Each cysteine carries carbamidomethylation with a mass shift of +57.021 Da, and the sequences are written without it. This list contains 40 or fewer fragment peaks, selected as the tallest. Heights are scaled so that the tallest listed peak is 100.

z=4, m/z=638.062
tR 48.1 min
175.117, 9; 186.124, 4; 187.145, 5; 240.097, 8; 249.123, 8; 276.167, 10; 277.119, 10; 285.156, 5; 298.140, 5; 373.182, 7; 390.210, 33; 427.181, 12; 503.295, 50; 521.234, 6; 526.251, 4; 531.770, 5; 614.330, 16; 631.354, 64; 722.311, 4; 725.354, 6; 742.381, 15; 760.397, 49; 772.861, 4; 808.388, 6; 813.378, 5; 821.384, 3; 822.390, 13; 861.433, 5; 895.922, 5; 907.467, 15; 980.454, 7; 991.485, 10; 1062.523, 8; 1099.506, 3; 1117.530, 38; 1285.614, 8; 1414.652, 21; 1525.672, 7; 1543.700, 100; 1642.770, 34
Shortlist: {"KYNDTTVSAHPAEEVFEQLNTR": "very strong, 99%"}
Mods: none; Molecular formula: C110H169N31O39; Theoretical neutral mass: 2548.2194 Da; Share of listed intensity explained: 87%; Bonds covered: 14 of 21; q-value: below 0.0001; Organism: Sordaria macrospora; Order not fixed by the main ion series: K1-D4, T5-V7, S8-A9, P11-A12
Peak identities: 175.117 y(1); 249.123 int. FE-CO; 276.167 y(2); 277.119 int. FE; 298.140 int. PAE; 373.182 b(10)(3+); 390.210 y(3); 427.181 int. PAEE; 503.295 y(4); 521.234 b(4); 526.251 int. PAEEV; 614.330 y(5)-NH3; 631.354 y(5); 742.381 y(6)-H2O; 760.397 y(6); 813.378 b(15)-NH3(2+); 822.390 b(7); 907.467 y(7); 980.454 b(9); 1099.506 b(10)-H2O; 1117.530 b(10); 1285.614 b(12); 1414.652 b(13); 1525.672 b(14)-H2O; 1543.700 b(14); 1642.770 b(15)

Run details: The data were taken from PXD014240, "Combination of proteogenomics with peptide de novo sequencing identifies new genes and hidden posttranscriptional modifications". Species sampled: Sordaria macrospora. The sample: strain: R19027 (wild type); genotype: wild type; genome: PRJNA391581; material: mycelium; time: 7 days; medium: BMM liquid medium; method: trypsin digestion, pH 8. Protease: trypsin.